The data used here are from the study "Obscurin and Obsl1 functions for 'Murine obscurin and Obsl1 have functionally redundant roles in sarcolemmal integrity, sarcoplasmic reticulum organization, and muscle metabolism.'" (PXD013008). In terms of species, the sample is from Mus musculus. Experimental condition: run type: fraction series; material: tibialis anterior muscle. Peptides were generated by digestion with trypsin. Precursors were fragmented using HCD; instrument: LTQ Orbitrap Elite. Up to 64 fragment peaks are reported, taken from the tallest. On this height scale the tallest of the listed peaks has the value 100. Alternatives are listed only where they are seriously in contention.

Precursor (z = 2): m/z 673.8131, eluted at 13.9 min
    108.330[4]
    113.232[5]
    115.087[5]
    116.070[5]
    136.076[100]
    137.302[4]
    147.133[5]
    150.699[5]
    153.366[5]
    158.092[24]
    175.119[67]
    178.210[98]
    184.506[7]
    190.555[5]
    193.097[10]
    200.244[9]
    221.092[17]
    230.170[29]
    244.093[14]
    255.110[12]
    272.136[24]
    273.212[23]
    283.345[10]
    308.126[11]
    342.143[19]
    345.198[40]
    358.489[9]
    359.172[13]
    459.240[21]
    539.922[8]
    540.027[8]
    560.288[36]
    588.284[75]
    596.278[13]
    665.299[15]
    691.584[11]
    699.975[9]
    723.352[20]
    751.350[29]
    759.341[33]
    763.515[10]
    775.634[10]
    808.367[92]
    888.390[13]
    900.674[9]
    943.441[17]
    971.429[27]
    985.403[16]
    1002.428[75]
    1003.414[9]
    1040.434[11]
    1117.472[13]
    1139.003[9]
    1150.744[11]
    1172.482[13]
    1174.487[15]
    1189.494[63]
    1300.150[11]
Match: (+229.16)-DNEYGYSNR - 0.99
Modified residues: a TMT 6/10/11-plex tag on the N-terminus | Chemical formula: C54[13C]4H84N15[15N]O21 | Calculated mass: 1345.6101 Da | Error: +1.1 ppm | Explained intensity: 65% | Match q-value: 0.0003 | Neutral mass: 1345.612 Da | Peptide ends: one end was not made by the enzyme | Order not fixed by the main ion series: S7-N8
Interpreted peaks:
    108.330[4] ?
    113.232[5] ?
    115.087[5] ?
    116.070[5] ?
    136.076[100] imm. Y
    137.302[4] ?
    147.133[5] ?
    150.699[5] ?
    153.366[5] ?
    158.092[24] y1-17
    175.119[67] y1
    178.210[98] ?
    184.506[7] ?
    190.555[5] ?
    193.097[10] int. YG-28
    200.244[9] ?
    221.092[17] int. YG
    230.170[29] cleaved tag
    244.093[14] int. NE
    255.110[12] ?
    272.136[24] y2-17
    273.212[23] ?
    283.345[10] ?
    308.126[11] int. GYS
    342.143[19] ?
    345.198[40] b1
    358.489[9] ?
    359.172[13] y3-17
    459.240[21] b2
    539.922[8] ?
    540.027[8] ?
    560.288[36] a3
    588.284[75] b3
    596.278[13] y5
    665.299[15] p-17^2+
    691.584[11] ?
    699.975[9] ?
    723.352[20] a4
    751.350[29] b4
    759.341[33] y6
    763.515[10] ?
    775.634[10] ?
    808.367[92] b5
    888.390[13] y7
    900.674[9] ?
    943.441[17] a6
    971.429[27] b6
    985.403[16] y8-17
    1002.428[75] y8
    1003.414[9] ?
    1040.434[11] ?
    1117.472[13] ?
    1139.003[9] ?
    1150.744[11] ?
    1172.482[13] ?
    1174.487[15] ?
    1189.494[63] ?
    1300.150[11] ?